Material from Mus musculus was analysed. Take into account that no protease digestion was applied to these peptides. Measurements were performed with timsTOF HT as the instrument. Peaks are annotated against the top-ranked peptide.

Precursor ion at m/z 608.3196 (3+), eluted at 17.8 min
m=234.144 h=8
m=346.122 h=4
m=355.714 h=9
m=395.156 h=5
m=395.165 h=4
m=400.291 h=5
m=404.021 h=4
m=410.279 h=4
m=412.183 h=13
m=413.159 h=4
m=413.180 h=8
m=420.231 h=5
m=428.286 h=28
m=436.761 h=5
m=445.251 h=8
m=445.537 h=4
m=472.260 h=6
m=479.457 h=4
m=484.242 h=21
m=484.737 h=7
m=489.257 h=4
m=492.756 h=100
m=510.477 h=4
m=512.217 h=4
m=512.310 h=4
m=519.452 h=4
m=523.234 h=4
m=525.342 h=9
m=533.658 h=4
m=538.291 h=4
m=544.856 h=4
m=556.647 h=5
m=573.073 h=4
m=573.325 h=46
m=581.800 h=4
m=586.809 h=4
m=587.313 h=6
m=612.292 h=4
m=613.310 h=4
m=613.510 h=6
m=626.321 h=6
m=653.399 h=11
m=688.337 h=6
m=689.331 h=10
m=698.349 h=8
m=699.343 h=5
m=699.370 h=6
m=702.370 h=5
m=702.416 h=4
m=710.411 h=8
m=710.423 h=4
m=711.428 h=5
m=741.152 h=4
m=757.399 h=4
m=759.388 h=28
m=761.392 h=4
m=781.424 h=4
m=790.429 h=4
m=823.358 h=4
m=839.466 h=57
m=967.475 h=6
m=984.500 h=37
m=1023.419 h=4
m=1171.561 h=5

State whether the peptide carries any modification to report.
None to report.

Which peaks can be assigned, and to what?
234.144 -> y2, 573.325 -> y5, 702.370 -> y6, 759.388 -> y7, 984.500 -> y9, 492.756 -> y9++, 698.349 -> y13++, 428.286 -> b4, 525.342 -> b5, 653.399 -> b6, 710.423 -> b7, 355.714 -> b7++, 839.466 -> b8, 420.231 -> b8++, 967.475 -> y9-NH3, 484.242 -> y9-NH3++, 689.331 -> y13-H2O++, 410.279 -> b4-H2O, 400.291 -> a4, 412.183 -> PQGE internal

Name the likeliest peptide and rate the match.
1. KVSLPQGEPQGEPLEKS | 99%

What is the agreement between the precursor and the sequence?
We calculate m/z 608.3230, so the error is -5.6 ppm.